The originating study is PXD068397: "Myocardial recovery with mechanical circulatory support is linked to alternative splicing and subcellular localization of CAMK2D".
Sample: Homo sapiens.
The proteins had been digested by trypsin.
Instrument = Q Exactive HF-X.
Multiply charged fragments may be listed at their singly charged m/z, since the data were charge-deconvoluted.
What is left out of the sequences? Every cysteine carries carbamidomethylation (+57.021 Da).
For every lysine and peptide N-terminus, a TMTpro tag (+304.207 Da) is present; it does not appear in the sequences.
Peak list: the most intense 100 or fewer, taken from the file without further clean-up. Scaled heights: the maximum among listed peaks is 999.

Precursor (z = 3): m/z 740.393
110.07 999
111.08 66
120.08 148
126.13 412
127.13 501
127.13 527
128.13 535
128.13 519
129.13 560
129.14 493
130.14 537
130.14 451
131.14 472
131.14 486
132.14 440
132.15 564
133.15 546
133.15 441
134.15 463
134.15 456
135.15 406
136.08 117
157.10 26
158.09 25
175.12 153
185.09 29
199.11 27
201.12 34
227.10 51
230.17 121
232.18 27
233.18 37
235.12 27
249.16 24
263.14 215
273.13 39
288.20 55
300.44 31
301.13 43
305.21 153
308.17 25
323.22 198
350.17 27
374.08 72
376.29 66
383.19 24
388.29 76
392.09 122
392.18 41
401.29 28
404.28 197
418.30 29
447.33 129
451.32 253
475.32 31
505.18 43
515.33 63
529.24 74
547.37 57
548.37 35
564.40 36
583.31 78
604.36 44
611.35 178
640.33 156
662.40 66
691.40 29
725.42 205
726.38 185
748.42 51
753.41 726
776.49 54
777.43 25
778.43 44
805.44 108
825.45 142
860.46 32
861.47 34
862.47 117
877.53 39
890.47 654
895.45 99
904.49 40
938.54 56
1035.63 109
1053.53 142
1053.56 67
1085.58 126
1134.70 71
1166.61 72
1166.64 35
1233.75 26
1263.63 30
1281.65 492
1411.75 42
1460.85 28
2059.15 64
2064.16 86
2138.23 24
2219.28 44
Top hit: YDGIHYLDIVDCK (prob. 0.99)
Formula: C88[13C]14H157N19[15N]4O29S | Intensity explained: 80% | Bond coverage: 11 of 12 | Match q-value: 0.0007 | Protein's organism: Homo sapiens | Observed mass: 2218.157 Da | Residues whose order the peaks leave open: Y1-D2
Assigned peaks:
* 110.07 = immonium H
* 111.08 = immonium H iso1
* 126.13 = reporter
* 127.13 = reporter
* 127.13 = reporter
* 128.13 = reporter
* 128.13 = reporter
* 129.13 = reporter
* 129.14 = reporter
* 130.14 = reporter
* 130.14 = reporter
* 131.14 = reporter
* 131.14 = reporter
* 132.14 = reporter
* 132.15 = reporter
* 133.15 = reporter
* 133.15 = reporter
* 134.15 = reporter
* 134.15 = reporter
* 135.15 = reporter
* 136.08 = immonium Y
* 273.13 = HY-CO internal
* 301.13 = HY internal
* 305.21 = intact tag
* 308.17 = GIH internal
* 392.18 = YLD internal
* 451.32 = y1+
* 529.24 = HYLD internal
* 583.31 = b2+
* 611.35 = y2+
* 640.33 = b3+
* 725.42 = a4+
* 726.38 = y3+
* 753.41 = b4+
* 825.45 = y4+
* 862.47 = a5+
* 890.47 = b5+
* 938.54 = y5+
* 1053.53 = b6+
* 1053.56 = y6+
* 1166.61 = b7+
* 1166.64 = y7+
* 1263.63 = b8-H2O+
* 1281.65 = b8+